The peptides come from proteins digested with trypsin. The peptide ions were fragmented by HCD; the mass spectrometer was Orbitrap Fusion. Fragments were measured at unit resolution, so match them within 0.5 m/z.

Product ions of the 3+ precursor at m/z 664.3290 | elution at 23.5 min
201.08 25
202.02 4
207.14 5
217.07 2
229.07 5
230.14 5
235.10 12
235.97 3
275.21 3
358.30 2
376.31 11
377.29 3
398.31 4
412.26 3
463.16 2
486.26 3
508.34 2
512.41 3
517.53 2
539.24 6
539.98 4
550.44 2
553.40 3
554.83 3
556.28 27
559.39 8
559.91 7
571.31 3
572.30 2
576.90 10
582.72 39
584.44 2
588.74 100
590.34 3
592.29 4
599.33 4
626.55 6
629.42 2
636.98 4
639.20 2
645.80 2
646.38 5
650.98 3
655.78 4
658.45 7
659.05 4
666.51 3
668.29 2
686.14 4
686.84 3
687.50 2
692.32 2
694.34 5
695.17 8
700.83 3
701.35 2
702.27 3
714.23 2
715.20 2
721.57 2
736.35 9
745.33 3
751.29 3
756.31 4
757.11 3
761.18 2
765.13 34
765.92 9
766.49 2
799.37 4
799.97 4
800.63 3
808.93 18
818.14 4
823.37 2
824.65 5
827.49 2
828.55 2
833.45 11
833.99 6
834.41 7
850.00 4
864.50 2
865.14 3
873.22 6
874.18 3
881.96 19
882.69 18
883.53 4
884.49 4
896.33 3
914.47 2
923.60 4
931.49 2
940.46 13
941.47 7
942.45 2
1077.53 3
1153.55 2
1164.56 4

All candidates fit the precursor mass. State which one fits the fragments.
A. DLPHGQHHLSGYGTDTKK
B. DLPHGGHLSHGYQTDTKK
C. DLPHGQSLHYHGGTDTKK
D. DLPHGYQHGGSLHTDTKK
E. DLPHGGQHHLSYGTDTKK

Answer: B
The b and y ions that match come to 12 for A, 23 for B, 12 for C, 12 for D and 13 for E.

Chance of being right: 0.99
Peaks accounted for: 275.21 y2 +KK, 376.31 y3 +T, 592.29 y5 +TD, 940.46 y8 +GYQ, 1077.53 y9 +H, 1164.56 y10 +S, 582.72 y10++, 736.35 y13++ +GHL, 765.13 y14++ +G, 833.45 y15++ +H, 556.28 y15+++, 881.96 y16++ +P, 588.74 y16+++, 229.07 b2 +DL, 463.16 b4 +PH, 714.23 b7 +GGH, 827.49 b8 +L, 914.47 b9 +S, 559.39 b6-H2O, 201.08 a2, 377.29 y3 13C, 941.47 y8 13C